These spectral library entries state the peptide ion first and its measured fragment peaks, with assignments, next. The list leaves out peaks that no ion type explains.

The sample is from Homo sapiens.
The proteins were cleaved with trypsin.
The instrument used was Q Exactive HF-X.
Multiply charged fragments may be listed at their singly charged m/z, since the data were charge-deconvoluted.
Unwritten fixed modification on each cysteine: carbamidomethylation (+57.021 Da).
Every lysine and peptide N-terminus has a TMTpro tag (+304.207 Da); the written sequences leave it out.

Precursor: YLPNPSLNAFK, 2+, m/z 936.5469
468.28 / 1.000 [b1]
451.32 / 0.806 [y1]
581.36 / 0.667 [b2]
305.21 / 0.346 [whole tag]
440.28 / 0.340 [a1]
1080.64 / 0.306 [y7]
598.39 / 0.249 [y2]
792.46 / 0.233 [b4]
1291.73 / 0.213 [y9]
783.47 / 0.198 [y4]
669.43 / 0.165 [y3]
553.37 / 0.137 [a2]
212.10 / 0.123 [internal PN]
896.55 / 0.075 [y5]
1274.71 / 0.068 [b9]
764.46 / 0.058 [a4]
120.08 / 0.049 [imm(F)]
483.26 / 0.044 [internal PSLNA]
412.22 / 0.042 [internal NPSL]
1194.68 / 0.037 [y8]
Confidence in the match: firm

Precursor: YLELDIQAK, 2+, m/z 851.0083
938.52 / 1.000 [b5]
451.32 / 0.943 [y1]
305.21 / 0.757 [whole tag]
468.28 / 0.643 [b1]
710.41 / 0.516 [b3]
522.36 / 0.348 [y2]
581.36 / 0.339 [b2]
136.08 / 0.317 [imm(Y)]
440.28 / 0.313 [a1]
763.50 / 0.267 [y4]
1051.60 / 0.262 [b6]
650.42 / 0.252 [y3]
823.49 / 0.201 [b4]
1179.66 / 0.188 [b7]
878.53 / 0.139 [y5]
633.39 / 0.092 [y3-NH3]
471.25 / 0.090 [internal LELD]
682.41 / 0.090 [a3]
1120.66 / 0.085 [y7]
991.61 / 0.084 [y6]
Confidence in the match: firm

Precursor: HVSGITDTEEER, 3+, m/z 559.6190
110.07 / 1.000 [imm(H)]
175.12 / 0.257 [y1]
879.37 / 0.153 [y7]
663.29 / 0.151 [y5]
304.16 / 0.104 [y2]
158.09 / 0.067 [y1-NH3]
1118.50 / 0.060 [y10-H2O]
1217.56 / 0.056 [y11-H2O]
433.20 / 0.054 [y3]
343.20 / 0.040 [b4++]
1049.47 / 0.036 [y9]
305.21 / 0.033 [whole tag]
112.09 / 0.028 [imm(R-NH3)]
Confidence in the match: firm